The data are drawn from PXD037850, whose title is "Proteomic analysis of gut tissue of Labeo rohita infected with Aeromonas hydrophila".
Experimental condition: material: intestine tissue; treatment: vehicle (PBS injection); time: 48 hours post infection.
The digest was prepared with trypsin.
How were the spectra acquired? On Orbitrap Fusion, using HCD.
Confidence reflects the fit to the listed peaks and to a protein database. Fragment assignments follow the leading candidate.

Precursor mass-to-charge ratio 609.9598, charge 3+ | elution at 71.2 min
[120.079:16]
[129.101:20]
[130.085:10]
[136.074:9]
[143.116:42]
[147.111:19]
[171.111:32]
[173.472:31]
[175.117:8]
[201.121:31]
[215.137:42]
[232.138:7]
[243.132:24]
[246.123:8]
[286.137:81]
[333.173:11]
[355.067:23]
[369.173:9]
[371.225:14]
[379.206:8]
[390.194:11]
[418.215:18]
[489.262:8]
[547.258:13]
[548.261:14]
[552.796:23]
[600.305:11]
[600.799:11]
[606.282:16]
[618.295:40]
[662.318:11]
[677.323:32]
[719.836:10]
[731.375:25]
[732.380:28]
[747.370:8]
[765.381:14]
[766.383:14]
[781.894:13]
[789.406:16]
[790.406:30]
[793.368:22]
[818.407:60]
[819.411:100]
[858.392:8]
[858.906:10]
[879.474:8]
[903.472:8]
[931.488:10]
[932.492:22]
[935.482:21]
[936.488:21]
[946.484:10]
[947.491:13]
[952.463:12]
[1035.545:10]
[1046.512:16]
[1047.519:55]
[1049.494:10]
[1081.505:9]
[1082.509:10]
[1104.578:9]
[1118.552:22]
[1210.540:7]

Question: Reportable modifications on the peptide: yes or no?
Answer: No.

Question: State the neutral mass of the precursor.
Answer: With 1.00728 as the proton mass, (m/z − 1.00728) × 3 = 1826.858 Da.

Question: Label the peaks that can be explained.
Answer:
ion	m/z
y1 +K	147.111
y3 +AD	333.173
y4 +G	390.194
y5 +V	489.262
y7 +KD	732.380
y8 +G	789.406
y9 +Y	952.463
y10 +E	1081.505
y11 +E	1210.540
y12++ +L	662.318
y14++ +FD	793.368
b2 +IE	243.132
b12++	719.836
y1-H2O	129.101
y1-NH3	130.085
a2	215.137
immonium F	120.079
immonium Y	136.074
y10 iso1	1082.509

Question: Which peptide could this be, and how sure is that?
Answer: IEFDLEEYGKDVGADK
Posterior probability: 0.99

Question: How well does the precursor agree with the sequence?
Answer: Calculated m/z 609.9598 implies an error of +0.1 ppm.